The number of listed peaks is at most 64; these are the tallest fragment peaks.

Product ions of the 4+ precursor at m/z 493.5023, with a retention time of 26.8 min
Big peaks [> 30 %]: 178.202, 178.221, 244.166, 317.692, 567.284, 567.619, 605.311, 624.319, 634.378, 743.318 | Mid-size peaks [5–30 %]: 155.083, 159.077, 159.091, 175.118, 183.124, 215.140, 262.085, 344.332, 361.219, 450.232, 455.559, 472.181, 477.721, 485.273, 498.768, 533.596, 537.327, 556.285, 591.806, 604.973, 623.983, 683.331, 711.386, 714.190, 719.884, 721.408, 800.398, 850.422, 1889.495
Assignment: TGITC(+57.02)QKWSSTSPHRPK
Conf.: firm
Competing matches: n/a
Mods: carbamidomethylation on C5
Molecular formula: C84H135N27O26S
Calculated mass: 1969.9792 Da
Error: +0.4 ppm
Cleavages seen: 11 of 16
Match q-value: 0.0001
Source protein: Plasminogen (PLG, A0A5F7ZJ53)
Protein positions: 120-136
Protein's organism: Macaca mulatta
Assignments: 159.077 -> b(2), 159.091 -> imm. W, 215.140 -> internal-IT, 244.166 -> y(2), 262.085 -> internal-TC(+57.02), 317.692 -> y(5)(2+), 498.768 -> y(9)(2+), 533.596 -> y(13)(3+), 537.327 -> y(4), 567.284 -> y(14)(3+), 567.619 -> y(14)(3+) isotope, 591.806 -> y(10)(2+), 604.973 -> y(15)(3+), 605.311 -> y(15)(3+) isotope, 623.983 -> y(16)(3+), 634.378 -> y(5), 719.884 -> y(12)(2+), 721.408 -> y(6), 850.422 -> y(14)(2+)

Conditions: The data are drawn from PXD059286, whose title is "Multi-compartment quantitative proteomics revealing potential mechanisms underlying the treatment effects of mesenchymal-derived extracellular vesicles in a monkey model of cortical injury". Source organism: Macaca mulatta. Aged female rhesus monkeys received a cortical injury to the hand area of primary motor cortex and were given intravenous vehicle (PBS) or mesenchymal stromal cell-derived extracellular vesicles; brain tissue, CSF and plasma proteomes were profiled over time. These runs are depleted plasma collected 14 days after injury, before the second infusion, from six monkeys. High Select depletion of abundant plasma proteins, detergent-cocktail extraction, precipitation and on-pellet trypsin digestion (SEPOD); nano-LC on 65 cm CSH C18 column, 180 min gradient, Orbitrap Fusion Lumos DDA, 240k MS1, HCD MS2 in Orbitrap. Recorded for this sample: material: depleted plasma; health: cortical injury of primary motor cortex; time: 14 days after injury (before second infusion). For digestion, trypsin was used. Mass spectrometer Orbitrap Fusion Lumos, fragmentation HCD.